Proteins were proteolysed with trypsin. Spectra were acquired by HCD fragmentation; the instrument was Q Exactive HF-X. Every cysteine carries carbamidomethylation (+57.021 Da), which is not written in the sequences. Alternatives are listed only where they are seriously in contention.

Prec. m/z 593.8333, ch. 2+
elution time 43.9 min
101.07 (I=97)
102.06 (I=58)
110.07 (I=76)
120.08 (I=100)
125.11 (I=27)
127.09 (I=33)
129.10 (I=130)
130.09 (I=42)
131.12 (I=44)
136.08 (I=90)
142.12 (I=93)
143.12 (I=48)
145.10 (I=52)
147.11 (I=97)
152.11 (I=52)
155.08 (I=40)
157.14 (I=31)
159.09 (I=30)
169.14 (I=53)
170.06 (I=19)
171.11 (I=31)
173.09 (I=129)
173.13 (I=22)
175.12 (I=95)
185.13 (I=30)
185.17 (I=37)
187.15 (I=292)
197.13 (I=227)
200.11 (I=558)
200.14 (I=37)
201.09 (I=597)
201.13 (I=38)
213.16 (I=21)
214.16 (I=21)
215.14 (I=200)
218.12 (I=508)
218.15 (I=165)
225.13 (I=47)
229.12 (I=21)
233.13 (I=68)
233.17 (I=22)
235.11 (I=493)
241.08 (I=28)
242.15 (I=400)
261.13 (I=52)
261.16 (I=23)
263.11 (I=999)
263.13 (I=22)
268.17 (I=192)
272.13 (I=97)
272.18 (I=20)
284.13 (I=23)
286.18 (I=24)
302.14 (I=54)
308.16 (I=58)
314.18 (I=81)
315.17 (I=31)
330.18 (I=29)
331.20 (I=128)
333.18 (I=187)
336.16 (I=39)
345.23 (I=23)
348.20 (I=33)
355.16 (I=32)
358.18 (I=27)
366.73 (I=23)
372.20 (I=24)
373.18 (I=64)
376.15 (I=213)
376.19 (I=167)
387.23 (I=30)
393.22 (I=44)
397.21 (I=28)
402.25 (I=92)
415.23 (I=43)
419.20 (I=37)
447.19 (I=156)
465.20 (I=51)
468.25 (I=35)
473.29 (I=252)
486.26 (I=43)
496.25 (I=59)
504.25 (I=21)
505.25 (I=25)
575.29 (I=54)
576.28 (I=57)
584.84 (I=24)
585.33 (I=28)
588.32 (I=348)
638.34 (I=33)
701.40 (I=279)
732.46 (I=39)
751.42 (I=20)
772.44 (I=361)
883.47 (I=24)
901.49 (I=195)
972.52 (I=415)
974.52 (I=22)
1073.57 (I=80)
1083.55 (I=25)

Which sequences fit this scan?
- LTAEAIDAGGIR: 0.99

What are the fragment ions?
102.06 (Imm-E) | 175.12 (y1) | 187.15 (a2) | 197.13 (b2-H2O) | 215.14 (b2) | 268.17 (b3-H2O) | 272.13 (internal AEA) | 284.13 (internal TAE-H2O) | 286.18 (b3) | 302.14 (internal TAE) | 314.18 (internal EAI) | 345.23 (y3) | 373.18 (internal TAEA) | 387.23 (a4) | 397.21 (b4-H2O) | 402.25 (y4) | 415.23 (b4) | 468.25 (b5-H2O) | 473.29 (y5) | 486.26 (b5) | 588.32 (y6) | 701.40 (y7) | 772.44 (y8) | 883.47 (y9-H2O) | 901.49 (y9) | 972.52 (y10) | 1073.57 (y11)

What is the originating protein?
Arginine deiminase (arcA, A0AAW9JM70, Carnobacterium maltaromaticum), residues 72 to 83.

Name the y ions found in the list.
y1, y3, y4, y5, y6, y7, y8, y9, y10 and y11.

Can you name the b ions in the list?
b2, b3, b4 and b5.

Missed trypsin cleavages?
There are none.